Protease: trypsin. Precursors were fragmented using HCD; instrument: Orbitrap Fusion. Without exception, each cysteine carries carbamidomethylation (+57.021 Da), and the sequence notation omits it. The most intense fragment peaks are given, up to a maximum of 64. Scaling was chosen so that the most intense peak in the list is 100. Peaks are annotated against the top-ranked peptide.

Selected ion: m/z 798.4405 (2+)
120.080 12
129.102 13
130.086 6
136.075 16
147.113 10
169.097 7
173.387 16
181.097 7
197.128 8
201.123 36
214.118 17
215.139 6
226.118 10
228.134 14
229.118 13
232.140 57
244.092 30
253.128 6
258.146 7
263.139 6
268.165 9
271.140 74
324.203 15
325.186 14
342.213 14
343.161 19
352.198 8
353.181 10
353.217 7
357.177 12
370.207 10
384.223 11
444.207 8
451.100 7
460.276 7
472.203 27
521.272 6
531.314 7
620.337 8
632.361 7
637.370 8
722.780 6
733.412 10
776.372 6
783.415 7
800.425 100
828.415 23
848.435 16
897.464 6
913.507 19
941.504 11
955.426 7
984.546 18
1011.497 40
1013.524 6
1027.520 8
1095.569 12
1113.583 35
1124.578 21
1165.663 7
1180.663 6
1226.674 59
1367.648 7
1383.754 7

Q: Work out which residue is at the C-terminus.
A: R, that is, arginine.

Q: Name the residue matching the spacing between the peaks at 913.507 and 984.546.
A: Subtraction gives 71.039, which matches the residue mass of alanine (A) (71.037).

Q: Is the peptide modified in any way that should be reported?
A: Yes, it has formylation on T6.

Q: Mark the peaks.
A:
- int PV, 197.128
- b2, 214.118
- y2, 232.140
- int ADG, 244.092
- b3-18, 253.128
- int SVA, 258.146
- b3, 271.140
- a4, 342.213
- int VADG, 343.161
- b4-18, 352.198
- b4-17, 353.181
- b4, 370.207
- int NGVL, 384.223
- y8, 800.425
- y9, 913.507
- y10, 984.546
- y11-18, 1095.569
- y11, 1113.583
- y12, 1226.674

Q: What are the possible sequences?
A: VNGVLT[+27.9949]ALPVSVADGR
Conf.: 90%

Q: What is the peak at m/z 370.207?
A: Ion b4 is the peak at m/z 370.207: the first 4 residues (VNGV), charge 1+.